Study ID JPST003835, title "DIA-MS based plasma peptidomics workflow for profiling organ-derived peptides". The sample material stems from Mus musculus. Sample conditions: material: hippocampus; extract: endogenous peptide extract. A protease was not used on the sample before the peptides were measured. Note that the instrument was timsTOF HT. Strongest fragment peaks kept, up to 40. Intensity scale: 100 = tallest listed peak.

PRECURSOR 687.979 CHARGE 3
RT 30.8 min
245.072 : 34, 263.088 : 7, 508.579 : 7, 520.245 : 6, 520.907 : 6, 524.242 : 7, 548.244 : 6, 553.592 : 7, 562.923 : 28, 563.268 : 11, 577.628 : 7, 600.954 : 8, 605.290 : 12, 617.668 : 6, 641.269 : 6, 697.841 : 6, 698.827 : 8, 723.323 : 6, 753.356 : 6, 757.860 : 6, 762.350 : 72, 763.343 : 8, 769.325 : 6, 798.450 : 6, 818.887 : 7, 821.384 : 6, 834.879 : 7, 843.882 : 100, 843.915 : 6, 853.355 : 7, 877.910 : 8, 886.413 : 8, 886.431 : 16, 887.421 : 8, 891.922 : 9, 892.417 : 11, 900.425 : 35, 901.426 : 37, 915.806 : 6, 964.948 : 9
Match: HVHEGYEKDLWEYIED (strong)
Calculated monoisotopic mass: 2060.9116 Da | Intensity explained: 43% | Cleavages seen: 6 of 15 | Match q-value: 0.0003 | Source protein: E3 ubiquitin-protein ligase ARIH1 (Arih1, Q9Z1K5) | Residues: 540-555 | Protein's organism: Mus musculus | Precursor neutral mass: 2060.915 Da | Stretches of unproven order: H1-Y6, E7-D9, L10-E12
Peak annotations: 263.088 y2, 548.244 b9++, 723.323 b6, 762.350 b12++, 834.879 b13-H2O++, 843.882 b13++, 900.425 b14++, 964.948 b15++